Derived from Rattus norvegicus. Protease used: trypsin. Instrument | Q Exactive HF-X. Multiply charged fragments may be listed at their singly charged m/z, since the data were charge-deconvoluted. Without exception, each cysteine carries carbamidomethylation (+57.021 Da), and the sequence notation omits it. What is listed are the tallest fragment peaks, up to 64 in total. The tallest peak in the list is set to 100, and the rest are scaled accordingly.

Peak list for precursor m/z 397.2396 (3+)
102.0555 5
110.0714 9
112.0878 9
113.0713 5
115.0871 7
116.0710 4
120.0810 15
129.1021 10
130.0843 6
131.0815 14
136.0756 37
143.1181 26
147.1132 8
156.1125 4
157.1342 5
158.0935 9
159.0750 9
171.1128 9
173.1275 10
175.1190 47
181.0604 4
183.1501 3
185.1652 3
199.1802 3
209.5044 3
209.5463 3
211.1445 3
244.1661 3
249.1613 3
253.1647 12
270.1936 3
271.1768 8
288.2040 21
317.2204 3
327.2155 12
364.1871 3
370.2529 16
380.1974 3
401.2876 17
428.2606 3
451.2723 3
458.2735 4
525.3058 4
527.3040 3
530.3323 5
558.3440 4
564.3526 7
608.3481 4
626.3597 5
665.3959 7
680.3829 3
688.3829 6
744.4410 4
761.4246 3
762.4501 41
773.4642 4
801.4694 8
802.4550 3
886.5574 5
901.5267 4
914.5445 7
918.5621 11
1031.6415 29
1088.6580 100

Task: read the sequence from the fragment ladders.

The precursor, m/z 397.2396 with charge state 3+, has neutral mass 1188.697 Da.

y ladder, read from the C-terminal end, beginning with water plus a proton (19.018):
y1 175.1190: +156.1012 = R
y2 288.2040: +113.0850 = L/I
y3 401.2876: +113.0836 = L/I
y4 564.3526: +163.0650 = Y
y5 665.3959: +101.0433 = T
y6 762.4501: +97.0542 = P
y7 918.5621: +156.1120 = R
y8 1031.6415: +113.0794 = L/I
y9 1088.6580: +57.0165 = G
Taking the last y ion from MH+ leaves 101.05 = T

b ions, from the N-terminus, starting at a proton (1.007):
b2 159.0750: +158.0677 = a gap that may be A + S, or G + T (this step gives no order)
b4 428.2606: +269.1856 = a gap that may be L/I + R (this step gives no order)
b5 525.3058: +97.0452 = P
b6 626.3597: +101.0539 = T

The peptide in the match is TGIRPTYILR, at 1188.698 Da by calculation. The ladders do not distinguish L from I.

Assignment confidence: confident, 99%
Interpreted peaks:
ion	m/z
imm(R-NH3)	112.0878
a2	131.0815
imm(Y)	136.0756
int. GI-CO	143.1181
y1-NH3	158.0935
b2	159.0750
int. GI	171.1128
y1	175.1190
a3	244.1661
y2-H2O	270.1936
y2-NH3	271.1768
y2	288.2040
int. GIR	327.2155
y3	401.2876
b4	428.2606
y7-NH3^2	451.2723
b5	525.3058
y4	564.3526
b6-H2O	608.3481
b6	626.3597
y5	665.3959
y6-H2O	744.4410
y6	762.4501
y7-NH3	901.5267
y7	918.5621
y8	1031.6415
y9	1088.6580